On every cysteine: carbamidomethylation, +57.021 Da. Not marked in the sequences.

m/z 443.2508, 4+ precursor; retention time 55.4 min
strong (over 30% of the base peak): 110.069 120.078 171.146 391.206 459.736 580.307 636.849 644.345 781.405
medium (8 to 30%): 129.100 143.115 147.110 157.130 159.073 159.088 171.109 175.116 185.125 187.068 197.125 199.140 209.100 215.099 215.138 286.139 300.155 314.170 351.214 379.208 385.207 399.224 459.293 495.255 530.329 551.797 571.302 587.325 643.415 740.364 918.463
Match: VVDAILGLAHHGNGQLR
How sure: very strong
Calculated monoisotopic mass: 1768.9696 Da
Error: +2.5 ppm
Intensity explained: 58%
Neutral mass: 1768.974 Da
Explained peaks: 587.325 = y5, 644.345 = y6, 781.405 = y7, 391.206 = y7++, 918.463 = y8, 459.736 = y8++, 495.255 = y9++, 551.797 = y10++, 580.307 = y11++, 636.849 = y12++, 314.170 = b3, 385.207 = b4, 286.139 = int(VDA), 300.155 = int(DAI), 379.208 = int(GLAH), 399.224 = int(VDAI), 110.069 = immonium H

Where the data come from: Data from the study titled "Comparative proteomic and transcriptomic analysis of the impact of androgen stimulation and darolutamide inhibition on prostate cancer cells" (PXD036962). The biological material was derived from Homo sapiens. Androgen-sensitive VCaP prostate cancer cells were stimulated with the synthetic androgen R1881 and treated with the AR antagonist darolutamide, and profiled by label-free proteomics at two time points. The study compares protein responses with transcript responses to androgen stimulation and AR inhibition. Sample details: strain: VCaP; material: prostate cancer cell line. The proteins underwent trypsin digestion. The fragmentation method was HCD, and the measurements were made on Q Exactive Plus.